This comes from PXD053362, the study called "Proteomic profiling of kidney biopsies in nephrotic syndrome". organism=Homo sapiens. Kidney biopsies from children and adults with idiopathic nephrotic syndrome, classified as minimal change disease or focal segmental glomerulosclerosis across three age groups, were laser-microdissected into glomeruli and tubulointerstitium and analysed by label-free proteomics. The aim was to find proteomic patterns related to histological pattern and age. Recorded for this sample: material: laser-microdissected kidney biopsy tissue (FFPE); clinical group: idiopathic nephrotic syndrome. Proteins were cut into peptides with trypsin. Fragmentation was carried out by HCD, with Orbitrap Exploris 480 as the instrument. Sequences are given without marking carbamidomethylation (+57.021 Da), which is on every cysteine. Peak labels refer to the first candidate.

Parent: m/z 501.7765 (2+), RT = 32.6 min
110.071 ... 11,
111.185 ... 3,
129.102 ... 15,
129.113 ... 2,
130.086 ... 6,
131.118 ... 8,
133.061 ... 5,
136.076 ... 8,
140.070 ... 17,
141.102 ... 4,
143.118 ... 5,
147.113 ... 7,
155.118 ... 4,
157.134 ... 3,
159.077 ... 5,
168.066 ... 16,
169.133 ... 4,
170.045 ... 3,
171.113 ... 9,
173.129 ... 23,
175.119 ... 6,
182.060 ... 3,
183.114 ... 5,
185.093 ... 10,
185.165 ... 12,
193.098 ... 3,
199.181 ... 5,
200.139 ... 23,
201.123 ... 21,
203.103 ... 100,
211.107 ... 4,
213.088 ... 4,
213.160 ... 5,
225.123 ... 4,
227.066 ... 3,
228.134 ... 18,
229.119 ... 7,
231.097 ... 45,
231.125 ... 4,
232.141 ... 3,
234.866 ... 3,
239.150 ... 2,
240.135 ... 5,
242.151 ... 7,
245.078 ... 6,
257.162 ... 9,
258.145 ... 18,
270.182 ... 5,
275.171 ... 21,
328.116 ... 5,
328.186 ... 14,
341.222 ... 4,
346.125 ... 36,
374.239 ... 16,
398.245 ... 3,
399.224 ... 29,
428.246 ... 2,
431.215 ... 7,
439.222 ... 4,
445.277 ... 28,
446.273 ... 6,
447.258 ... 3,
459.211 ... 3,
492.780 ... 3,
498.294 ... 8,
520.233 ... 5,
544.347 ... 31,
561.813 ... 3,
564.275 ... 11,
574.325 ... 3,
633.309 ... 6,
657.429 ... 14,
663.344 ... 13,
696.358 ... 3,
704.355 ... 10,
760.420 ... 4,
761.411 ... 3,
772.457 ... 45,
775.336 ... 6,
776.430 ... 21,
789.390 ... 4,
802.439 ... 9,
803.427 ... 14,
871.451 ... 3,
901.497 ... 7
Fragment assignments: 129.102 [y1-H2O], 130.086 [y1-NH3], 143.118 [int(VA-CO)], 147.113 [y1], 171.113 [int(VA)], 185.165 [int(IV-CO)], 200.139 [int(VQ-CO)], 201.123 [int(DI-CO)], 203.103 [a2], 213.088 [b2-H2O], 213.160 [int(IV)], 227.066 [int(ED-H2O)], 228.134 [int(VQ)], 229.119 [int(DI)], 231.097 [b2], 245.078 [int(ED)], 257.162 [y2-H2O], 258.145 [y2-NH3], 270.182 [int(VAV)], 275.171 [y2], 328.116 [b3-H2O], 328.186 [int(DIV)], 346.125 [b3], 374.239 [y3], 399.224 [int(DIVA)], 428.246 [y4-NH3], 431.215 [a4], 445.277 [y4], 459.211 [b4], 544.347 [y5], 657.429 [y6], 772.457 [y7], 901.497 [y8]
Top candidate: TEDIVAVQK, probability 0.99
Molecular formula: C43H75N11O16; Monoisotopic mass: 1001.5393 Da; Mass error: -0.9 ppm; Matched intensity: 64%; Cleavages seen: 8 of 8; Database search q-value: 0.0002; From protein: Neprilysin (MME, P08473); Species: Homo sapiens; Precursor neutral mass: 1001.538 Da; Residues the ladder does not order: none